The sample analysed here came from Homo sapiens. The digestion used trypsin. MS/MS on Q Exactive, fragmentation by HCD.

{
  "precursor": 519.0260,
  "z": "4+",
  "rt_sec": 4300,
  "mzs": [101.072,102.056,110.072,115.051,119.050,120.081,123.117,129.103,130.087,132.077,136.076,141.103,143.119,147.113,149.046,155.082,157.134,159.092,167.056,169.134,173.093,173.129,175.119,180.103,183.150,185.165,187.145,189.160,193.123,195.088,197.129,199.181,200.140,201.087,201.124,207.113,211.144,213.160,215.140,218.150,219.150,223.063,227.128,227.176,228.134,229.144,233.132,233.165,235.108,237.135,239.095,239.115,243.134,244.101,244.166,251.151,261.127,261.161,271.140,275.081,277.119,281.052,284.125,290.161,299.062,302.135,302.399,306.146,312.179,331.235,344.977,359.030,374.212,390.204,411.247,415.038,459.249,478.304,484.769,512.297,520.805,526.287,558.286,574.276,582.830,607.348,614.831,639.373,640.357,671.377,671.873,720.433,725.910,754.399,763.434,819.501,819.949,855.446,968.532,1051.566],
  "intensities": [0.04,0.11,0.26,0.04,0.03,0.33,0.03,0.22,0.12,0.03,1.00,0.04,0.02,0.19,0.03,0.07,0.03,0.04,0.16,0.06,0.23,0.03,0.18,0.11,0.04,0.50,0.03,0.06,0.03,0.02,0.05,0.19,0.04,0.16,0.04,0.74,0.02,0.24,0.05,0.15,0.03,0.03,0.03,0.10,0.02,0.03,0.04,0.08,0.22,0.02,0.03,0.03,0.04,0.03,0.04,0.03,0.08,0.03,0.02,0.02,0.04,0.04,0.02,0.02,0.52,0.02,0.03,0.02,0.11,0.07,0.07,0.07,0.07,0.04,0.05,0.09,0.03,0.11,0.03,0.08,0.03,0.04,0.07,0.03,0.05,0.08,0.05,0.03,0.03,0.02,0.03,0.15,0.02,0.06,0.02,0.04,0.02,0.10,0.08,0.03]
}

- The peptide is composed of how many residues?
  16 amino acid residues.

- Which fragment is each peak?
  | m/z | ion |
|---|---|
| 147.113 | y1 |
| 218.150 | y2 |
| 331.235 | y3 |
| 478.304 | y4 |
| 607.348 | y5 |
| 720.433 | y6 |
| 819.501 | y7 |
| 725.910 | y10^2 |
| 819.949 | y12^2 |
| 235.108 | b2 |
| 306.146 | b3 |
| 129.103 | y1-18 |
| 130.087 | y1-17 |
| 200.140 | y2-18 |
| 201.124 | y2-17 |
| 207.113 | a2 |
| 284.125 | AET-18 internal |
| 302.135 | AET internal |
| 390.204 | LEF internal |
| 102.056 | imm(E) |
| 120.081 | imm(F) |
| 136.076 | imm(Y) |

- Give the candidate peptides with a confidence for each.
  1) AYAETSK[GG]M[Oxidation]K[GG]VLEFLAK	0.85